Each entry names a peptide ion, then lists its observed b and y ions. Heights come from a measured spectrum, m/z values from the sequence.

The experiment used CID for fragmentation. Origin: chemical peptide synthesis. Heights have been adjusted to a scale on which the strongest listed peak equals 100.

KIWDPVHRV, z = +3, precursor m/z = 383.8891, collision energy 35
  118.086 1 y1
  206.127 6 y3++
  242.186 1 b2
  255.661 1 y4++
  272.150 1 b4++
  274.187 2 y2
  304.187 100 y5++
  320.676 3 b5++
  361.701 3 y6++
  370.211 4 b6++
  411.246 41 y3
  428.266 1 b3
  438.740 1 b7++
  454.741 18 y7++
  510.315 3 y4
  511.283 27 y8++
  543.293 37 b4
  607.367 5 y5
  640.345 7 b5
  722.394 3 y6
  739.414 1 b6
  908.474 1 y7

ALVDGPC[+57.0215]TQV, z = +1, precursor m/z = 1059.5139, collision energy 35
  347.193 2 y3
  399.224 1 b4
  456.245 1 b5
  507.223 2 y4
  553.298 3 b6
  604.276 59 y5
  661.297 79 y6
  713.329 15 b7
  776.324 62 y7
  814.376 37 b8
  875.393 50 y8
  942.435 100 b9
  988.477 2 y9

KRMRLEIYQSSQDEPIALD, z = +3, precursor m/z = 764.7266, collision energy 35
  247.129 3 y2
  285.203 1 b2
  318.166 2 y3
  343.218 1 b5++
  407.739 1 b6++
  416.244 1 b3
  431.250 1 y4
  464.281 1 b7++
  528.303 9 y5
  545.813 3 b8++
  572.345 1 b4
  609.842 5 b9++
  653.358 4 b10++
  657.345 3 y6
  685.429 1 b5
  696.874 3 b11++
  772.372 1 y7
  814.472 1 b6
  818.417 22 b13++
  882.939 53 b14++
  900.431 1 y8
  931.465 2 b15++
  938.968 1 y16++
  988.007 62 b16++
  1004.488 1 y17++
  1023.525 100 b17++
  1074.495 1 y10
  1080.068 6 b18++
  1082.539 1 y18++
  1090.619 1 b8
  1202.554 1 y11
  1218.678 1 b9
  1305.710 1 b10
  1365.617 1 y12
  1392.742 1 b11
  1478.701 1 y13
  1764.870 1 b14

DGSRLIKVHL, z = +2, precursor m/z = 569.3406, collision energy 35
  173.056 1 b2
  260.088 1 b3
  265.140 1 b5++
  269.161 20 y2
  305.208 1 y5++
  361.750 1 y6++
  368.229 7 y3
  385.730 1 b7++
  416.189 3 b4
  435.264 2 b8++
  483.316 3 y8++
  496.324 8 y4
  503.793 100 b9++
  511.827 70 y9++
  529.273 4 b5
  609.408 1 y5
  642.357 11 b6
  722.492 3 y6
  770.452 16 b7
  869.520 25 b8
  878.593 1 y7
  965.625 1 y8
  1006.579 2 b9
  1022.647 1 y9

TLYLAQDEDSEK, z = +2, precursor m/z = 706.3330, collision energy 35
  215.139 9 b2
  276.155 1 y2
  363.187 6 y3
  378.202 35 b3
  425.675 1 y7++
  461.193 2 y8++
  478.214 8 y4
  491.286 16 b4
  517.735 2 y9++
  562.324 19 b5
  599.267 100 y10++
  607.257 9 y5
  655.809 2 y11++
  690.382 10 b6
  722.284 28 y6
  805.409 5 b7
  850.342 53 y7
  921.380 96 y8
  934.452 4 b8
  1034.464 48 y9
  1049.479 5 b9
  1136.511 2 b10
  1197.527 46 y10
  1265.553 3 b11
  1310.611 1 y11

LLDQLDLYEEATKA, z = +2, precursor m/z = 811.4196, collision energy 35
  227.175 1 b2
  319.198 9 y3
  342.202 9 b3
  390.235 12 y4
  406.195 1 y7++
  470.261 14 b4
  519.277 21 y5
  520.251 5 y9++
  583.345 25 b5
  640.822 2 y11++
  648.320 35 y6
  698.336 33 y12++
  698.372 33 b6
  754.878 5 y13++
  766.896 25 b13++
  924.467 32 y8
  974.519 31 b8
  1039.494 100 y9
  1103.562 18 b9
  1152.578 39 y10
  1232.604 16 b10
  1280.637 13 y11
  1303.642 18 b11
  1395.664 45 y12
  1404.689 42 b12
  1508.748 1 y13
  1532.784 1 b13

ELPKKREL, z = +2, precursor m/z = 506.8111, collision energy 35
  243.134 3 b2
  261.145 2 y2
  298.692 1 b5++
  337.221 2 y5++
  340.187 1 b3
  376.742 5 b6++
  385.748 59 y6++
  417.246 3 y3
  441.264 100 b7++
  442.290 27 y7++
  468.282 4 b4
  545.341 9 y4
  596.377 1 b5
  673.436 8 y5
  752.478 11 b6
  770.488 8 y6
  881.520 1 b7
  883.572 1 y7

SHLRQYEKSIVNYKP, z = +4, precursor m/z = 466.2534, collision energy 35
  165.433 1 b4+++
  204.118 1 y3++
  208.119 6 b5+++
  225.098 23 b2
  244.166 5 y2
  247.645 4 b4++
  261.140 2 y4++
  305.487 1 b7+++
  310.674 7 y5++
  311.675 3 b5++
  316.855 1 y8+++
  338.182 8 b3
  348.186 1 b8+++
  359.869 2 y9+++
  367.216 4 y6++
  377.196 9 b9+++
  393.206 4 b6++
  407.229 12 y3
  410.732 6 y7++
  414.224 2 y10+++
  414.891 19 b10+++
  447.914 72 b11+++
  457.728 97 b7++
  494.283 3 b4
  508.944 11 y12+++
  521.272 53 y4
  539.301 5 y9++
  540.283 18 b13+++
  546.638 100 y13+++
  565.291 15 b9++
  582.981 34 b14+++
  592.325 9 y14+++
  620.340 30 y5
  621.833 27 b10++
  622.342 12 b5
  671.367 17 b11++
  684.862 1 y11++
  728.389 12 b12++
  733.424 3 y6
  762.912 17 y12++
  785.405 5 b6
  809.920 45 b13++
  819.454 2 y13++
  820.456 4 y7
  914.448 7 b7
  1042.543 1 b8
  1077.594 1 y9
  1129.575 1 b9
  1242.659 1 b10

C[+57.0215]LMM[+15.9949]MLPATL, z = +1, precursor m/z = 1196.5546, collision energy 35
  401.239 4 y4
  405.162 3 b3
  514.324 8 y5
  552.198 2 b4
  645.364 1 y6
  683.238 15 b5
  792.399 5 y7
  796.322 100 b6
  893.375 3 b7
  923.440 6 y8
  964.412 19 b8
  1065.460 65 b9

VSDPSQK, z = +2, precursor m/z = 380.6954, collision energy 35
  147.113 3 y1
  187.108 30 b2
  230.132 1 y4++
  275.171 1 y2
  287.645 4 y5++
  302.135 18 b3
  331.161 2 y6++
  362.203 8 y3
  399.187 1 b4
  459.256 60 y4
  486.219 1 b5
  574.283 100 y5
  614.278 5 b6
  661.315 52 y6

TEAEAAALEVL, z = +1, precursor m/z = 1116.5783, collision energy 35
  431.177 1 b4
  473.297 1 y4
  502.214 1 b5
  544.334 1 y5
  573.251 1 b6
  615.371 1 y6
  644.289 7 b7
  686.408 4 y7
  757.373 15 b8
  815.451 4 y8
  886.415 51 b9
  886.488 51 y9
  985.484 100 b10